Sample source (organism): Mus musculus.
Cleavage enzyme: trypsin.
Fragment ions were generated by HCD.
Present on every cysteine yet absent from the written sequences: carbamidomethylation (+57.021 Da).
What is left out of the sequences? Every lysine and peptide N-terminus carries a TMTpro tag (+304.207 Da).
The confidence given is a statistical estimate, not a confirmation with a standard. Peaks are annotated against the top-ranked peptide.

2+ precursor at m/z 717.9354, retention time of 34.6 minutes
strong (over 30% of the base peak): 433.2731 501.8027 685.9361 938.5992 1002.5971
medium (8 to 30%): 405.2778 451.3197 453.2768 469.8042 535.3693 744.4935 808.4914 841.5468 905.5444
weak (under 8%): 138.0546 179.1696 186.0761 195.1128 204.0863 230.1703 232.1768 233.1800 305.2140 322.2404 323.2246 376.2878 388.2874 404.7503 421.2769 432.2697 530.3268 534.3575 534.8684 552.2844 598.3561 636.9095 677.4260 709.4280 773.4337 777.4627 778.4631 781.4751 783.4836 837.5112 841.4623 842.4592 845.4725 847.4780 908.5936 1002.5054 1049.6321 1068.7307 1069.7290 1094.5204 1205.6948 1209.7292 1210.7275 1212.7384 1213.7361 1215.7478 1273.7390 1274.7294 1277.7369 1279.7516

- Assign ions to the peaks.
  y1 (451.3197); y2 (598.3561); y4 (808.4914); y4++ (404.7503); y5 (905.5444); y5++ (453.2768); y6 (1002.5971); y6++ (501.8027); b1 (433.2731); b2 (530.3268); b5 (837.5112); y2-CH4SO (534.3575); y4-CH4SO (744.4935); y5-CH4SO (841.5468); y5-CH4SO++ (421.2769); y6-CH4SO (938.5992); y6-CH4SO++ (469.8042); a1 (405.2778); p-CH4SO++ (685.9361); p-NH3++ (709.4280); internal-PP (195.1128); internal-PPPLM[+15.9949] (552.2844); whole tag (305.2140)

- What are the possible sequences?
  QPPPLM[+15.9949]K
Confidence: highly likely, 90%
Other contenders: none found

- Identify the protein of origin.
  Tumor protein p53-inducible protein 11 (Trp53i11, Q4QQM4), residues 5 to 11.